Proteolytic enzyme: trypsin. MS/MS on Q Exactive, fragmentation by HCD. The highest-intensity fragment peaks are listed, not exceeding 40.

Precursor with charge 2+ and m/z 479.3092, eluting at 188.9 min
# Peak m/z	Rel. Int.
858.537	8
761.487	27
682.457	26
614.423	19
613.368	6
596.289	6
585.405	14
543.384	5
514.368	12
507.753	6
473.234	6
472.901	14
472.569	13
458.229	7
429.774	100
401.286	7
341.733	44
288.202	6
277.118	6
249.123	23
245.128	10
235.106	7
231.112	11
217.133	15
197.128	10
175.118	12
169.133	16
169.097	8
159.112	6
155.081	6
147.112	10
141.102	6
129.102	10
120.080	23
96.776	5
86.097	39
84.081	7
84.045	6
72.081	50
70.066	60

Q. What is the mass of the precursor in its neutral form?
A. 956.604 Da, obtained as 2 × (m/z − 1.00728).

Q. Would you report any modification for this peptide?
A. No, none.

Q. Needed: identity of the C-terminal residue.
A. K (lysine).

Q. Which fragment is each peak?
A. {"y1 +K": 147.112, "y5": 543.384, "y6 +A": 614.423, "y7 +F": 761.487, "y8 +P": 858.537, "y8^2": 429.774, "b2 +VP": 197.128, "y1-18": 129.102, "a2": 169.133, "internal PF-28": 217.133, "internal PF": 245.128, "internal PFAALL": 613.368, "Imm-P": 70.066, "Imm-V": 72.081, "Imm-K-17": 84.081, "Imm-L/I": 86.097, "Imm-F": 120.080}

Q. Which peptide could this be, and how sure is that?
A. VPFAALLVK
Conf.: high, 99%
Likely interfering peptide: EFPALLLR (2+), giving y1 175.118, b2 277.118, y2 288.202, y3 401.286, y4 514.368, y5 585.405, y6 682.457